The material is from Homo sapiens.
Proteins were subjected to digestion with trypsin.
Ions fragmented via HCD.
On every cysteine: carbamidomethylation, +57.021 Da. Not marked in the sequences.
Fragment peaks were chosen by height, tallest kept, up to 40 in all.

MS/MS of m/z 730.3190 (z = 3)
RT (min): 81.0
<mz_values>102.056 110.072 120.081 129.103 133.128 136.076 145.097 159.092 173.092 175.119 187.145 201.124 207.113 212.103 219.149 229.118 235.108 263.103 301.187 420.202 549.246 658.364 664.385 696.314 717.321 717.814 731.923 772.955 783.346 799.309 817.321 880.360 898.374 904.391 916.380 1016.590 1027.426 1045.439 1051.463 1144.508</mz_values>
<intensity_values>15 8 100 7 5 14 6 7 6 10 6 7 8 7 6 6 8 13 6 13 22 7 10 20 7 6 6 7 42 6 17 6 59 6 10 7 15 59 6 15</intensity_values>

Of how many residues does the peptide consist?
19 residues.

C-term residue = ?
R (arginine).

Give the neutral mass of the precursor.
The neutral mass is 2187.935 Da, from (m/z − 1.00728) × 3.

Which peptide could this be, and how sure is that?
ATGVDEEDVEVFDSFENMR (0.99)

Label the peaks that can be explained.
102.056 Imm-E, 120.081 Imm-F, 145.097 a2, 173.092 b2, 175.119 y1, 201.124 internal VE-CO, 207.113 internal SF-CO, 212.103 b3-H2O, 229.118 internal VE, 235.108 internal SF, 263.103 internal FD, 420.202 y3, 549.246 y4, 696.314 y5, 783.346 y6, 799.309 b8-H2O, 817.321 b8, 880.360 y7-H2O, 898.374 y7, 1027.426 b10-H2O, 1045.439 b10, 1144.508 b11